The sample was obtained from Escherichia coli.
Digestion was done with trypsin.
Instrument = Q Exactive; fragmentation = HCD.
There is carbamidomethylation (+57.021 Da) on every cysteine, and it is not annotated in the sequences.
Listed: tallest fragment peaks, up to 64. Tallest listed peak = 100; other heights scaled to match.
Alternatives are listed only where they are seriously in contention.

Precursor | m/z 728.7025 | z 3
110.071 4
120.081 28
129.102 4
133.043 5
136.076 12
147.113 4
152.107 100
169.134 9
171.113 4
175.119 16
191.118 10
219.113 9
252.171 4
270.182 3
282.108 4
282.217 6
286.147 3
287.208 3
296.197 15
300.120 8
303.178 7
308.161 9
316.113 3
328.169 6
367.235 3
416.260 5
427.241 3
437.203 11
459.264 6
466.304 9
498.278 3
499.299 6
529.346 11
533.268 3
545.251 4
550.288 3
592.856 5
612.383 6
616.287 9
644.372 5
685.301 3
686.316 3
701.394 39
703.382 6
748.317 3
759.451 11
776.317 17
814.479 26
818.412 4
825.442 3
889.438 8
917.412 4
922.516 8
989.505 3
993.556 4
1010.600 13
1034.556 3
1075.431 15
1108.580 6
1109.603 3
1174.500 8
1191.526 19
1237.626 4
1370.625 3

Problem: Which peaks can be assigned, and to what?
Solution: 133.043 imm C(cam), 175.119 y1, 282.108 internal PSD-H2O, 300.120 internal PSD, 303.178 y2, 367.235 internal K(+68.03)IG, 416.260 y3, 466.304 internal VK(+68.03)IG, 529.346 y4, 545.251 b4, 616.287 b5, 644.372 y5, 701.394 y6, 776.317 b6, 814.479 y7, 1010.600 y8, 1075.431 b9, 1174.500 b10, 1370.625 b11

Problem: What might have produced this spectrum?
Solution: RCEVACPSDVK(+68.03)IGDIIQR (confident, 99%)

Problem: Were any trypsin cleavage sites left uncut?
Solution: Total missed: 1 (after R1).

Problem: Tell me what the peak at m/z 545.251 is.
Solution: m/z 545.251 is assigned as b4, that is, the first 4 residues (RCEV), charge 1+.